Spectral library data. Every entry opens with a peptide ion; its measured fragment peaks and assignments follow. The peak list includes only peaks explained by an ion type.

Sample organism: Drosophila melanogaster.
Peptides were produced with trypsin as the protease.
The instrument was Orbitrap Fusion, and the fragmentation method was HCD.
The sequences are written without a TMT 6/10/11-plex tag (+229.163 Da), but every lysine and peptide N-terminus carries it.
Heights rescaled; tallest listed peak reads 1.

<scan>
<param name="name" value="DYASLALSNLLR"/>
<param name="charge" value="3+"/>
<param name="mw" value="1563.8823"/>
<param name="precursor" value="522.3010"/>
<Mz>157.1335 158.0924 173.1284 175.1189 185.1282 200.1391 201.1232 202.0821 228.1339 230.1699 271.1761 288.2025 297.1552 315.1658 345.1966 384.2598 401.2866 428.2498 480.2648 498.3028 508.2598 515.3292 551.3020 579.2968 584.3503 585.3337 602.3613 638.3339 648.3182 666.3289 697.4344 698.4135 715.4454 751.4175 761.4022 768.4719 779.4128 786.4824 850.4498 899.5659</Mz>
<intensity>0.086 0.041 0.077 0.217 0.041 0.029 0.062 0.096 0.024 0.068 0.069 0.079 0.022 0.117 0.147 0.031 0.067 0.038 0.083 0.049 0.300 0.200 0.067 0.430 0.030 0.041 0.847 0.166 0.699 1.000 0.041 0.022 0.523 0.141 0.136 0.032 0.408 0.417 0.321 0.036</intensity>
<ann>"int(LA-CO)" "y1-NH3" "int(SL-CO)" "y1" "int(LA)" "int(NL-CO)" "int(SL)" "int(SN)" "int(NL)" "whole tag" "y2-NH3" "y2" "int(LSN-H2O)" "int(LSN)" "b1" "y3-NH3" "y3" "int(LSNL)" "a2" "y4-NH3" "b2" "y4" "a3" "b3" "y5-H2O" "y5-NH3" "y5" "a4" "b4-H2O" "b4" "y6-H2O" "y6-NH3" "y6" "a5" "b5-H2O" "y7-H2O" "b5" "y7" "b6" "y8"</ann>
</scan>
Probability: 99%

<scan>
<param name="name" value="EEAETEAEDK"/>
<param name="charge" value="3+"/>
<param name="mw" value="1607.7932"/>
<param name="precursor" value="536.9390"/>
<Mz>173.0924 183.0767 201.0873 203.1029 213.0873 230.1705 231.0978 246.1553 301.6714 331.2184 359.2133 359.2487 376.2760 460.2614 473.2930 488.2565 491.3032 531.2989 541.2833 559.2937 602.3365 620.3469 660.3423 670.3268 673.3739 688.3371 691.3842 761.3904 771.3747 789.3854 802.4169 820.4278 890.4337 900.4180 918.4287 989.4661</Mz>
<intensity>0.147 0.045 0.122 0.075 0.125 0.400 0.115 0.041 0.028 0.053 0.188 0.018 0.950 0.104 0.037 0.616 1.000 0.146 0.065 0.816 0.189 0.614 0.228 0.018 0.037 0.892 0.421 0.097 0.531 0.368 0.051 0.053 0.095 0.070 0.266 0.042</intensity>
<ann>"int(EA-CO)" "int(EA-H2O)" "int(EA)" "int(ET-CO)" "int(ET-H2O)" "whole tag" "int(ET)" "y2++" "y3-H2O++" "a1" "b1" "y1-NH3" "y1" "a2" "y2-H2O" "b2" "y2" "a3" "b3-H2O" "b3" "y3-H2O" "y3" "a4" "b4-H2O" "y4-H2O" "b4" "y4" "a5" "b5-H2O" "b5" "y5-H2O" "y5" "a6" "b6-H2O" "b6" "b7"</ann>
</scan>
Probability: 99%

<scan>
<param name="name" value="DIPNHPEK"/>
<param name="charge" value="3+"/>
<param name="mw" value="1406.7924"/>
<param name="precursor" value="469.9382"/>
<Mz>199.1084 212.1037 227.1035 230.1709 235.1197 292.6849 301.6901 345.1982 349.1628 359.2503 361.2147 370.2202 376.2769 395.2089 403.7230 430.2880 458.2828 464.2644 467.2549 475.7688 487.3102 505.3206 555.3370 584.3641 602.3740 641.3854 669.3802 778.4455 789.4135 806.4409</Mz>
<intensity>0.137 0.064 0.057 0.408 0.035 0.027 0.404 0.837 0.029 0.016 0.064 0.053 0.754 0.030 0.047 0.328 1.000 0.020 0.028 0.024 0.092 0.683 0.137 0.019 0.988 0.264 0.721 0.069 0.047 0.034</intensity>
<ann>"int(PE-CO)" "int(PN)" "int(PE)" "whole tag" "int(HP)" "y3-H2O++" "y3++" "b1" "int(PNH)" "y1-NH3" "y4-H2O++" "y4++" "y1" "b5-NH3++" "b5++" "a2" "b2" "precursor-NH3+++" "y6-NH3++" "y6++" "y2-H2O" "y2" "b3" "y3-H2O" "y3" "a4" "b4" "a5" "b5-NH3" "b5"</ann>
</scan>
Probability: 99%

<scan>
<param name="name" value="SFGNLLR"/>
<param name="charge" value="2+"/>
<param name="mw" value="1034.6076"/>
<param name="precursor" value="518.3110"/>
<Mz>120.0808 158.0924 175.1189 230.1700 271.1761 288.2025 289.2070 317.2018 319.1396 401.2868 436.2751 464.2700 498.3031 509.3054 521.2914 572.3508 607.3395 635.3345 719.4195 720.4237 748.4186 833.5083 861.5030</Mz>
<intensity>0.173 0.137 0.731 0.387 0.103 0.047 0.059 0.122 0.047 0.030 0.034 0.101 0.044 0.067 0.161 0.074 0.126 1.000 0.121 0.323 0.526 0.033 0.106</intensity>
<ann>"imm. F" "y1-NH3" "y1" "whole tag" "y2-NH3" "y2" "a1" "b1" "int(FGN)" "y3" "a2" "b2" "y4-NH3" "precursor-H2O++" "b3" "y5" "a4" "b4" "y6" "a5" "b5" "a6" "b6"</ann>
</scan>
Probability: 99%

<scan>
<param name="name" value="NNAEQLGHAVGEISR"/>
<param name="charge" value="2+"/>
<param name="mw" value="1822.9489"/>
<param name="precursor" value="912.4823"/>
<Mz>158.0924 175.1190 209.1032 230.1701 245.1242 262.1508 266.1246 308.1715 316.2179 344.2128 375.2347 430.2608 458.2557 501.2980 529.2929 547.2827 561.2985 582.8013 630.3407 632.3357 641.3089 658.3356 660.3676 660.8462 725.3679 731.4044 758.3994 769.3666 786.3942 868.4636 871.4835 899.4787 903.4764 903.9709 925.4849 939.4756 956.4996 1038.5688 1065.5632 1093.5585 1148.6196 1149.6019 1164.5959 1166.6273 1263.6648 1295.6716 1366.7067 1463.7242 1480.7496</Mz>
<intensity>0.088 0.459 0.088 0.873 0.124 0.170 0.166 0.092 0.255 0.634 0.432 0.290 0.665 0.358 0.497 0.600 0.426 0.509 0.271 0.182 0.092 0.877 0.294 0.140 0.226 0.469 0.246 0.114 1.000 0.350 0.143 0.544 0.218 0.727 0.838 0.116 0.884 0.441 0.183 0.288 0.085 0.166 0.180 0.445 0.095 0.283 0.258 0.100 0.215</intensity>
<ann>"y1-NH3" "y1" "int(HA)" "whole tag" "y2-NH3" "y2" "int(GHA)" "int(LGH)" "a1" "b1" "y3" "a2" "b2" "a3" "b3" "b8++" "y5" "b9++" "a4" "b10++" "b4-NH3" "b4" "y6" "b11++" "b12++" "y7" "a5" "b5-NH3" "b5" "y8" "a6" "b6" "precursor-H2O++" "precursor-NH3++" "y9" "b7-NH3" "b7" "y10" "a8" "b8" "y11-H2O" "y11-NH3" "b9" "y11" "b10" "y12" "y13" "y14-NH3" "y14"</ann>
</scan>
Probability: 99%